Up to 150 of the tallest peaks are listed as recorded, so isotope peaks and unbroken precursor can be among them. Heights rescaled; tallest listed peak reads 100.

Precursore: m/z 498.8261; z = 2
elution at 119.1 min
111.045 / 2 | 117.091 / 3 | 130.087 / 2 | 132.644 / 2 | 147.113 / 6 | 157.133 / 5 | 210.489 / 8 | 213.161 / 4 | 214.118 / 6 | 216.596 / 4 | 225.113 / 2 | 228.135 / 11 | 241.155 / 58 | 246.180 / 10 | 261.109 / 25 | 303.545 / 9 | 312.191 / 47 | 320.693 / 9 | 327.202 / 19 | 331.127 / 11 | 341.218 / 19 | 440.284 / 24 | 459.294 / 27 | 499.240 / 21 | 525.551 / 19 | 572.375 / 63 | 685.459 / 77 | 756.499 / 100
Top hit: TPLIKLSPK, high
Modified residues: none
Monoisotopic mass: 995.6379 Da
Precursor error: -0.3 ppm
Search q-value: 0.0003
Taxon: Chlamydomonas reinhardtii
Interpreted peaks:
m/z 147.11: y1
m/z 572.38: y5
m/z 685.46: y6
m/z 312.19: b3
m/z 130.09: y1-NH3

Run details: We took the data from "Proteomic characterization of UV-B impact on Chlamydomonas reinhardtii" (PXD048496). In terms of species, the sample is from Chlamydomonas reinhardtii. The study examines how UV-B exposure changes the proteome of the green alga Chlamydomonas reinhardtii, with attention to photoprotection and light-harvesting complex proteins. Cells were exposed to UV-B or kept under a UV-B-blocking filter, both under dim white light, for 16 h, in three biological replicates each. Conditions of this sample: material: cells, membrane-enriched pellet; treatment: control (UV-B blocked); time: 16 h; medium: High Salt Medium. Digestion protease: trypsin. Which instrument? Q Exactive HF.